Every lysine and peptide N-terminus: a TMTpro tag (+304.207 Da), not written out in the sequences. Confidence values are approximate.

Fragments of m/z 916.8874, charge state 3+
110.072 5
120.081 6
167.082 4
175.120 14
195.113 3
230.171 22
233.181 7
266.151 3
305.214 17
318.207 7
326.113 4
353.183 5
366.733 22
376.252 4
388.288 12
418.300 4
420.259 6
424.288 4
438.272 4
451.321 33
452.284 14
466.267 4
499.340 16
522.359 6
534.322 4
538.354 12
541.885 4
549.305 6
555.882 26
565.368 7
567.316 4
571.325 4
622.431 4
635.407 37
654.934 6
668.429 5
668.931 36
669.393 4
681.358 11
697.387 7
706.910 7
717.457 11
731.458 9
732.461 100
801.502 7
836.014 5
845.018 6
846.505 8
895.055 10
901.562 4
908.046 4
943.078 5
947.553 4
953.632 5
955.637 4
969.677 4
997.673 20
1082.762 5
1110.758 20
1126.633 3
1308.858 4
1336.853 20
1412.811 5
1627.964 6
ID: FLKLPEPPASLTNPPSK (very likely)
Mods: only the fixed ones
Molecular formula: C110[13C]21H213N23[15N]6O33
Mass error: -0.1 ppm
Protein match: Ribonuclease H2 subunit B (Rnaseh2b, Q80ZV0)
Protein positions: 228-244
Species: Mus musculus
Annotated peaks:
110.072 5 n/a
120.081 6 Imm-F
167.082 4 n/a
175.120 14 n/a
195.113 3 PP internal
230.171 22 n/a
233.181 7 n/a
266.151 3 PPA internal
305.214 17 cleaved tag
318.207 7 y3++
326.113 4 n/a
353.183 5 PPAS internal
366.733 22 y4++
376.252 4 n/a
388.288 12 n/a
418.300 4 n/a
420.259 6 n/a
424.288 4 a1
438.272 4 n/a
451.321 33 y1
452.284 14 b1
466.267 4 PPASL internal
499.340 16 b3++
522.359 6 n/a
534.322 4 n/a
538.354 12 y2
541.885 4 n/a
549.305 6 n/a
555.882 26 b4++
565.368 7 b2
567.316 4 PPASLT internal
571.325 4 n/a
622.431 4 n/a
635.407 37 y3
654.934 6 n/a
668.429 5 n/a
668.931 36 b6++
669.393 4 n/a
681.358 11 n/a
697.387 7 n/a
706.910 7 y11++
717.457 11 b7++
731.458 9 n/a
732.461 100 y4
801.502 7 b9++
836.014 5 b10-H2O++
845.018 6 b10++
846.505 8 y5
895.055 10 n/a
901.562 4 b11++
908.046 4 n/a
943.078 5 b12-H2O++
947.553 4 y6
953.632 5 n/a
955.637 4 n/a
969.677 4 a3
997.673 20 b3
1082.762 5 a4
1110.758 20 b4
1126.633 3 n/a
1308.858 4 a6
1336.853 20 b6
1412.811 5 y11
1627.964 6 n/a

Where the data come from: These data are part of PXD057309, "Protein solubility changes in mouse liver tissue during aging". Taxonomy: Mus musculus. Liver fractions run on short gels, in-gel trypsin digestion, TMT 18-plex labelling, pooled, basic pH reverse-phase offline fractionation, nano C18 acidic LC-MS/MS (90 min) in data-dependent HCD mode. Sample conditions: run type: fraction series; material: liver; fraction: 22. The digesting enzyme was trypsin. The spectra come from Orbitrap Exploris 480, and fragmentation was by HCD.